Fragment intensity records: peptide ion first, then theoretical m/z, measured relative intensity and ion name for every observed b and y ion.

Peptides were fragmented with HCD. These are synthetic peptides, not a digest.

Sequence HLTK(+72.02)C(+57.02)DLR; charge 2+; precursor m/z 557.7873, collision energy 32
<pre>
175.119 0.483 <y1>
251.150 1.000 <b2>
288.203 0.955 <y2>
352.198 0.045 <b3>
356.676 0.004 <b5++>
403.230 0.029 <y3>
552.314 0.048 <b4>
</pre>

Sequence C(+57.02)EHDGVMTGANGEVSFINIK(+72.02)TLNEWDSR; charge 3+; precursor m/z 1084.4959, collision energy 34
<pre>
175.119 0.774 <y1>
262.151 1.000 <y2>
563.257 0.298 <y4>
599.188 0.137 <b5>
806.343 0.280 <y6>
919.427 0.268 <y7>
1020.474 0.579 <y8>
1220.591 0.473 <y9>
</pre>

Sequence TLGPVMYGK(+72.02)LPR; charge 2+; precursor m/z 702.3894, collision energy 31
<pre>
175.119 0.595 <y1>
215.139 0.418 <b2>
272.172 0.591 <y2>
385.256 0.072 <y3>
468.282 0.050 <b5>
510.265 0.018 <b9++>
566.807 0.125 <b10++>
566.813 0.125 <y9++>
585.372 0.040 <y4>
595.324 0.042 <y10++>
642.393 0.567 <y5>
651.866 0.018 <y11++>
805.457 1.000 <y6>
936.497 0.630 <y7>
1019.523 0.036 <b9>
1035.566 0.235 <y8>
1132.607 0.189 <b10>
1132.618 0.189 <y9>
1189.640 0.266 <y10>
</pre>

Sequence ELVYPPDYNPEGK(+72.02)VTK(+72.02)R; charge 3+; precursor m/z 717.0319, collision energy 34
<pre>
175.119 0.305 <y1>
238.645 0.026 <y3++>
243.134 0.868 <b2>
342.202 0.373 <b3>
375.235 0.113 <y2>
476.283 0.428 <y3>
505.266 0.038 <b4>
529.796 0.432 <y8++>
575.351 0.471 <y4>
774.389 0.074 <y12++>
775.467 0.124 <y5>
814.398 0.083 <b7>
822.915 0.838 <y13++>
832.489 0.933 <y6>
961.531 0.219 <y7>
977.461 0.093 <b8>
1058.584 1.000 <y8>
1091.504 0.159 <b9>
1172.627 0.083 <y9>
1335.690 0.056 <y10>
1450.717 0.050 <y11>
1547.770 0.174 <y12>
</pre>

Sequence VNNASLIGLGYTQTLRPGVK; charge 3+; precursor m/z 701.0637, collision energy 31
<pre>
147.113 0.869 <y1>
152.105 0.040 <y3++>
214.119 0.277 <b2>
328.162 0.060 <b3>
400.255 0.591 <y4>
449.777 0.032 <y8++>
500.301 0.182 <y9++>
556.357 0.370 <y5>
581.833 0.178 <y10++>
610.343 0.289 <y11++>
666.885 0.219 <y12++>
669.441 0.082 <y6>
695.396 1.000 <y13++>
751.938 0.635 <y14++>
769.420 0.086 <b8>
770.488 0.182 <y7>
808.480 0.256 <y15++>
851.468 0.016 <b16++>
851.996 0.500 <y16++>
887.515 0.189 <y17++>
898.547 0.099 <y8>
928.505 0.012 <b18++>
999.595 0.524 <y9>
1162.658 0.172 <y10>
1219.679 0.432 <y11>
1332.763 0.135 <y12>
1389.785 0.351 <y13>
1502.869 0.133 <y14>
</pre>

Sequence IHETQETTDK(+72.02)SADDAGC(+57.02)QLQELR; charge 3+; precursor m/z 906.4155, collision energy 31
<pre>
175.119 0.945 <y1>
251.150 0.200 <b2>
273.156 1.000 <y4++>
288.203 0.517 <y2>
380.193 0.358 <b3>
417.246 0.306 <y3>
481.241 0.032 <b4>
545.304 0.592 <y4>
628.294 0.019 <b10++>
658.388 0.247 <y5>
738.342 0.132 <b6>
786.447 0.082 <y6>
822.355 0.019 <b14++>
839.389 0.135 <b7>
940.437 0.093 <b8>
1055.464 0.134 <b9>
1189.563 0.115 <y10>
1255.580 0.264 <b10>
1304.590 0.033 <y11>
1342.612 0.024 <b11>
</pre>

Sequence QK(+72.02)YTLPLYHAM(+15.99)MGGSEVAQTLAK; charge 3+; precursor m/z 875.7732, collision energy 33
<pre>
147.113 0.475 <y1>
218.150 0.251 <y2>
329.182 0.355 <b2>
331.234 0.162 <y3>
432.282 0.134 <y4>
492.245 0.176 <b3>
631.377 0.121 <y6>
644.340 0.418 <b10++>
706.377 0.143 <b5>
803.430 0.306 <b6>
855.403 0.215 <y16++>
960.471 1.000 <y18++>
1060.563 0.345 <y11>
1149.069 0.115 <y21++>
1191.604 0.191 <y12>
1338.639 0.136 <y13>
1409.676 0.138 <y14>
</pre>

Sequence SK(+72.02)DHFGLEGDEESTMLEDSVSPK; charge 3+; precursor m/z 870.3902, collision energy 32
<pre>
147.113 0.304 <y1>
244.166 0.688 <y2>
288.155 0.110 <b2>
331.198 0.876 <y3>
344.158 0.006 <b5++>
372.669 0.005 <b6++>
381.187 0.028 <y7++>
403.182 0.065 <b3>
430.266 0.146 <y4>
437.729 0.024 <y8++>
493.733 0.112 <b8++>
503.250 0.036 <y9++>
517.298 0.265 <y5>
540.241 0.125 <b4>
579.757 0.250 <b10++>
632.325 0.405 <y6>
644.278 0.290 <b11++>
687.310 0.235 <b5>
708.799 0.123 <b12++>
744.331 0.208 <b6>
752.315 0.073 <b13++>
761.368 1.000 <y7>
802.839 0.006 <b14++>
812.356 0.083 <y15++>
857.415 0.259 <b7>
874.452 0.922 <y8>
933.420 0.029 <y17++>
986.458 0.375 <b8>
1005.492 0.579 <y9>
1043.479 0.133 <b9>
1106.540 0.291 <y10>
1158.506 0.339 <b10>
1193.572 0.348 <y11>
1261.566 0.017 <y22++>
1287.549 0.244 <b11>
1322.614 0.138 <y12>
1416.591 0.246 <b12>
1451.657 0.031 <y13>
1503.623 0.070 <b13>
1604.671 0.008 <b14>
1848.796 0.017 <b16>
</pre>

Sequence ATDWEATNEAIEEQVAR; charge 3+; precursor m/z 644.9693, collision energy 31
<pre>
173.092 0.263 <b2>
175.119 1.000 <y1>
246.156 0.344 <y2>
288.119 0.031 <b3>
345.224 0.256 <y3>
422.730 0.007 <y7++>
458.248 0.077 <y8++>
473.283 0.213 <y4>
474.198 0.026 <b4>
602.326 0.641 <y5>
603.241 0.012 <b5>
665.833 0.023 <y12++>
674.278 0.107 <b6>
730.355 0.010 <y13++>
731.368 0.836 <y6>
775.326 0.042 <b7>
844.452 0.352 <y7>
915.489 0.218 <y8>
931.432 0.026 <y16++>
1018.411 0.036 <b9>
1044.532 0.023 <y9>
1089.448 0.083 <b10>
1158.575 0.021 <y10>
1202.532 0.013 <b11>
1259.623 0.041 <y11>
1330.660 0.024 <y12>
</pre>

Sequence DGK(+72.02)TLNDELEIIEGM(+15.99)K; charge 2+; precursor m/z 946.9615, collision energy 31
<pre>
147.113 0.087 <y1>
173.056 0.105 <b2>
294.148 0.069 <y2>
351.170 0.397 <y3>
373.172 1.000 <b3>
474.219 0.354 <b4>
480.212 0.412 <y4>
539.278 0.011 <y9++>
587.304 0.065 <b5>
593.296 0.310 <y5>
596.792 0.007 <y10++>
701.346 0.023 <b6>
706.380 0.105 <y6>
710.355 0.003 <y12++>
816.373 0.035 <b7>
835.423 0.145 <y7>
889.448 0.059 <y15++>
945.416 0.023 <b8>
948.507 0.220 <y8>
1058.500 0.010 <b9>
1077.550 0.078 <y9>
1187.543 0.028 <b10>
1192.577 0.132 <y10>
1300.627 0.022 <b11>
1306.620 0.202 <y11>
1413.711 0.003 <b12>
1419.704 0.105 <y12>
1520.751 0.076 <y13>
1720.867 0.002 <y14>
</pre>

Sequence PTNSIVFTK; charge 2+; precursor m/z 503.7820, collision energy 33
<pre>
147.113 0.844 <y1>
199.108 0.472 <b2>
248.160 0.464 <y2>
313.151 0.113 <b3>
395.229 0.844 <y3>
400.183 0.202 <b4>
494.297 0.532 <y4>
513.267 0.120 <b5>
607.381 0.163 <y5>
612.335 0.120 <b6>
694.413 0.271 <y6>
808.456 0.897 <y7>
909.504 1.000 <y8>
</pre>

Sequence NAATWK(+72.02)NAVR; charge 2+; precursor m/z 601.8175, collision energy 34
<pre>
175.119 1.000 <y1>
186.087 0.231 <b2>
257.124 0.216 <b3>
345.224 0.065 <y3>
423.235 0.048 <y6++>
459.267 0.183 <y4>
659.383 0.220 <y5>
744.367 0.067 <b6>
845.463 0.272 <y6>
946.510 0.504 <y7>
1017.548 0.270 <y8>
</pre>

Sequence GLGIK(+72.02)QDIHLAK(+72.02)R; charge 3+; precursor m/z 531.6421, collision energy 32
<pre>
171.113 0.204 <b2>
175.119 1.000 <y1>
228.134 0.089 <b3>
280.182 0.028 <y4++>
341.218 0.023 <b4>
348.711 0.049 <y5++>
405.253 0.096 <y6++>
446.272 0.100 <y3>
462.767 0.180 <y7++>
517.785 0.043 <b9++>
526.796 0.054 <y8++>
559.356 0.104 <y4>
626.854 0.531 <y9++>
683.396 0.053 <y10++>
696.415 0.125 <y5>
711.907 0.194 <y11++>
809.499 0.066 <y6>
924.526 0.070 <y7>
1052.585 0.099 <y8>
1252.701 0.008 <y9>
</pre>